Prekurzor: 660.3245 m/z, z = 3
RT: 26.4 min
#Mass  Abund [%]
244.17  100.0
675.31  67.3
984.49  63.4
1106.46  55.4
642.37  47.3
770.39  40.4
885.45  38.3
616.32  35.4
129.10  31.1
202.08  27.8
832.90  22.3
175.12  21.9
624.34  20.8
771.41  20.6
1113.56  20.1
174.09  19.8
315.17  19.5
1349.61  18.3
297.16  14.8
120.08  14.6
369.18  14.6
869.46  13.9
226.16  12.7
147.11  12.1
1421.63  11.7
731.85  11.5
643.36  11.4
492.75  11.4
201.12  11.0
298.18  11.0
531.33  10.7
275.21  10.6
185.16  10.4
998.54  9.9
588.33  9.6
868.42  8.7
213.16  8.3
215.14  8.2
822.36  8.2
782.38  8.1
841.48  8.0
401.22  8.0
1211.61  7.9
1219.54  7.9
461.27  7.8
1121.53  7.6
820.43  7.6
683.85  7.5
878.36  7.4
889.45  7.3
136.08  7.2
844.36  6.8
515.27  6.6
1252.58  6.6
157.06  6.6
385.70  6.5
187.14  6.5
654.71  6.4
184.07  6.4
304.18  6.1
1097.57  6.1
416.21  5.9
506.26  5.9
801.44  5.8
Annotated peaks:
- y1, 147.11
- y2, 244.17
- y4, 506.26
- y8, 822.36
- y12, 1121.53
- y13, 1252.58
- y14, 1349.61
- y14²⁺, 675.31
- y15²⁺, 731.85
- y16²⁺, 782.38
- y17²⁺, 832.90
- y18²⁺, 889.45
- b2, 202.08
- b3, 315.17
- b4, 416.21
- y1-H2O, 129.10
- y2-H2O, 226.16
- b2-H2O, 184.07
- b3-H2O, 297.16
- a2, 174.09
- immonium F, 120.08
Sequences that fit:
* NSLTTLPMGGGKGGSDFDPK, 0.99
Calculated mass: 1977.9466 Da
Precursor mass error: +2.6 ppm
Explained intensity: 40%
Cleavages seen: 11 of 19
Organism: Cellulophaga lytica
Measured neutral mass: 1977.952 Da
Order not fixed by the main ion series: N1-S2, G9-K12, G13-D16, F17-D18

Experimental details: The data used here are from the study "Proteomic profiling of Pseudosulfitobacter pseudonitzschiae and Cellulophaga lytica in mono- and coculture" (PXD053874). The study covers Cellulophaga lytica and Pseudosulfitobacter pseudonitzschiae. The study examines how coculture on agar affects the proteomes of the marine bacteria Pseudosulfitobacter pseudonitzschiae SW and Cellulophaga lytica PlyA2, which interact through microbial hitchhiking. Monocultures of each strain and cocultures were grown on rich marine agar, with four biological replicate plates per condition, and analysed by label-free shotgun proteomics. Sample details: material: cells from agar colonies; medium: RMAR agar (1.2% agar). The digest was prepared with trypsin. These are HCD spectra acquired on Orbitrap Exploris 480.